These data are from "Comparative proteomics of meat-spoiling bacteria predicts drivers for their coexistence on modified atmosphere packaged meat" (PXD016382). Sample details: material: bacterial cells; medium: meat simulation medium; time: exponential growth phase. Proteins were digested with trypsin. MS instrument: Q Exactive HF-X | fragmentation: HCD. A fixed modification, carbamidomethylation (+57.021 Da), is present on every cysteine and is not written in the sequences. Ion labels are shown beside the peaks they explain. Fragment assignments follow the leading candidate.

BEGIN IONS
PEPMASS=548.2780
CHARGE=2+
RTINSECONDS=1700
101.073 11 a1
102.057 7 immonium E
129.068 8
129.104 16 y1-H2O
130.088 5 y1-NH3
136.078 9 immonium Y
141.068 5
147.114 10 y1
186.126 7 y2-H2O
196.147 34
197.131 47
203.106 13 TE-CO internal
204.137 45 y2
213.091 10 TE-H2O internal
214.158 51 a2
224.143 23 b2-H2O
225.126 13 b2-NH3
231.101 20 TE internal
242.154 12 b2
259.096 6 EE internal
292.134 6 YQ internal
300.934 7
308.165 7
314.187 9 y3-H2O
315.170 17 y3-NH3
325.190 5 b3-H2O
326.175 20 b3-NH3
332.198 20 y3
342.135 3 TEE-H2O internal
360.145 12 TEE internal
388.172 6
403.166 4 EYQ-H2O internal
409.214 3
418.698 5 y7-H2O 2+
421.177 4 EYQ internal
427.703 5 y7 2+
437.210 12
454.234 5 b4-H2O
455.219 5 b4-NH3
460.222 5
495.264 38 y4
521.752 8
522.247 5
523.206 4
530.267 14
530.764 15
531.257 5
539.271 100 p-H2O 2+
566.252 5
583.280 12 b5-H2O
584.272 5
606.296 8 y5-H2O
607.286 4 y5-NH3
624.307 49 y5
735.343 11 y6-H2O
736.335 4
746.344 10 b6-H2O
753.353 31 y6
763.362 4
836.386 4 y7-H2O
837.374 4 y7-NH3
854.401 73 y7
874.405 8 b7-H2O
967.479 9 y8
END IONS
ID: QLTEEYQGK
Confidence in the match: very strong
Other contenders: n/a
Chemical formula: C47H74N12O18; Calculated monoisotopic mass: 1094.5244 Da; Precursor error: +15.5 ppm; Intensity explained: 78%; Cleavages seen: 8 of 8; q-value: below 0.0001; Order not fixed by the main ion series: none